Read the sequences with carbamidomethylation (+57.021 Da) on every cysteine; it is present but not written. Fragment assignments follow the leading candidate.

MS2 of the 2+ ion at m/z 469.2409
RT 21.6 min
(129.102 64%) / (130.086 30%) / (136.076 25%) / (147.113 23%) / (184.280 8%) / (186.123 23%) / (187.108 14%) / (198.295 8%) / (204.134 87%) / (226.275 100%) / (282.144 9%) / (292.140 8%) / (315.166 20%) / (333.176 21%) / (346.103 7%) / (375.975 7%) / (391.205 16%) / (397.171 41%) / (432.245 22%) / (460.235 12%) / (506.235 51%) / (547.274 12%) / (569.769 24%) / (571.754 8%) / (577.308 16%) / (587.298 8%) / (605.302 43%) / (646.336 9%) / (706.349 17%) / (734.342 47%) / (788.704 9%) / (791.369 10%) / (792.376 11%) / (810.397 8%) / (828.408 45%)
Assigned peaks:
m/z 129.10: y1-H2O+
m/z 130.09: y1-NH3+
m/z 147.11: y1+
m/z 186.12: y2-H2O+
m/z 187.11: y2-NH3+
m/z 204.13: y2+
m/z 292.14: b3+
m/z 315.17: y3-H2O+
m/z 333.18: y3+
m/z 391.21: b4+
m/z 432.25: y4+
m/z 460.24: p-H2O++
m/z 506.24: b5+
m/z 547.27: y5+
m/z 577.31: a6+
m/z 587.30: b6-H2O+
m/z 605.30: b6+
m/z 646.34: y6+
m/z 706.35: a7+
m/z 734.34: b7+
m/z 791.37: b8+
Candidates, best first:
1. HT[Dehydrated]AVDVEGK | very likely
Modifications: dehydration on T2; Monoisotopic mass: 936.4665 Da; Precursor mass error: +0.8 ppm; Share of listed intensity explained: 64%; Backbone bonds with an ion: 6 of 8; Neutral mass: 936.467 Da; Stretches of unproven order: H1-A3

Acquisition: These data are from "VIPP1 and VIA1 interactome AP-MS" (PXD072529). The study's record names Synechocystis sp. PCC 6803 and Chlamydomonas reinhardtii. Recorded for this sample: extract: co-immunoprecipitation eluate, in-gel trypsin digest. Proteins were cut into peptides with trypsin. MS2 fragmentation method: HCD.